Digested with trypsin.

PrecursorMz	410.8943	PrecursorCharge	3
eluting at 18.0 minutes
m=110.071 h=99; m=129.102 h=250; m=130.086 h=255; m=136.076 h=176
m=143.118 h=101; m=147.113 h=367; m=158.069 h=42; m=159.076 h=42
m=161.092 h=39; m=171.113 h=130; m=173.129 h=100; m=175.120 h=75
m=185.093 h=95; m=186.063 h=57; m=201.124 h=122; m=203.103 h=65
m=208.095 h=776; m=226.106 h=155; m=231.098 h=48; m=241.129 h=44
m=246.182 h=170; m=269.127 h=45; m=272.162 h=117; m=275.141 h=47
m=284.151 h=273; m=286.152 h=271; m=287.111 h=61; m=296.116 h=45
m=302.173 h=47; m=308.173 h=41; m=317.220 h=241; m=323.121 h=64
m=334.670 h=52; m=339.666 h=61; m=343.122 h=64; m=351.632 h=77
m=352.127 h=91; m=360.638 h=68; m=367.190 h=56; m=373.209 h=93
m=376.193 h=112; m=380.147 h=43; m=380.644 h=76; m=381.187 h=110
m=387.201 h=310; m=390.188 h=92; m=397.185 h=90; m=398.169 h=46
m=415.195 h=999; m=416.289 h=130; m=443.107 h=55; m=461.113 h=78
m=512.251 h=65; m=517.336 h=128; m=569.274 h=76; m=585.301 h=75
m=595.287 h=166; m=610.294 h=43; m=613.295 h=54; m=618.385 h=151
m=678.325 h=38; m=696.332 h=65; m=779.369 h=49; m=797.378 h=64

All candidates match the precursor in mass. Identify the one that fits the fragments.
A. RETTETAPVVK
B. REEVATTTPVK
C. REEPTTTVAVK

The answer is C, REEPTTTVAVK. b and y ion matches: 5 for A, 5 for B and 10 for C.

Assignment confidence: 99%
Peak identities:
  129.102 y1-H2O
  130.086 y1-NH3
  143.118 int. VA-CO
  147.113 y1
  171.113 int. VA
  173.129 int. TV-CO
  185.093 int. TT-H2O
  201.124 int. TV
  203.103 int. TT
  246.182 y2
  269.127 b2-NH3
  272.162 int. TVA
  286.152 b2
  302.173 int. TTV
  317.220 y3
  373.209 int. TTVA
  387.201 a3
  397.185 b3-H2O
  398.169 b3-NH3
  415.195 b3
  416.289 y4
  512.251 b4
  517.336 y5
  585.301 a5
  595.287 b5-H2O
  613.295 b5
  618.385 y6
  696.332 b6-H2O
  797.378 b7-H2O